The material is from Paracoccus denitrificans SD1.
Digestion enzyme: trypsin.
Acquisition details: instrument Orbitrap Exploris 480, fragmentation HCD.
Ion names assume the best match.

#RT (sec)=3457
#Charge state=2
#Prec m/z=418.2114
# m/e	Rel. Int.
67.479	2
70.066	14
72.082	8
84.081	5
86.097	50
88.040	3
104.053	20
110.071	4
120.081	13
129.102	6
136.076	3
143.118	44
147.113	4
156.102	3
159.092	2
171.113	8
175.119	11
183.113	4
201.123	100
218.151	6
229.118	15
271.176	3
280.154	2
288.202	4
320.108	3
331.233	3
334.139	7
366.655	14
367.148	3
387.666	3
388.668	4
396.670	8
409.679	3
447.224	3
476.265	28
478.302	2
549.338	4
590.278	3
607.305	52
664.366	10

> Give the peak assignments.
175.12: y1+, 288.20: y2+, 476.27: y4+, 607.31: y5+, 229.12: b2+, 271.18: y2-NH3+, 590.28: y5-NH3+, 88.04: a1+, 201.12: a2+, 320.11: int(MGM), 86.10: imm(L/I), 104.05: imm(M)

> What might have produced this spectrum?
DIMGMIR, probability 90%